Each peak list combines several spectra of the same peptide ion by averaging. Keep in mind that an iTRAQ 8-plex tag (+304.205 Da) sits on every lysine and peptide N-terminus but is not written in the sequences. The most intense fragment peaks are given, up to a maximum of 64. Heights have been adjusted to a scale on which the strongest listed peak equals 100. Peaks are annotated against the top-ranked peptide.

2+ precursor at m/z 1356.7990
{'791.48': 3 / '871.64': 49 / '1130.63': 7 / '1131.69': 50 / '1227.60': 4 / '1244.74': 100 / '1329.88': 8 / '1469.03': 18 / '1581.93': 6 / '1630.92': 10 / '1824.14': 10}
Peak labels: 871.64 is y5+, 1469.03 is y12+, 1581.93 is y13+ +I, 791.48 is y13++, 1131.69 is b8+, 1244.74 is b9+ +I, 1227.60 is b9-NH3+, 1824.14 is b16-H2O+, 1329.88 is a10+
Possible identities:
* GGWDNLLAIIPGGSSVPLIPK 60%
* none of these 40%

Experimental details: The material is from Arabidopsis thaliana. The method of fragmentation was CID. MS2 resolution: low (0.5 m/z tolerance).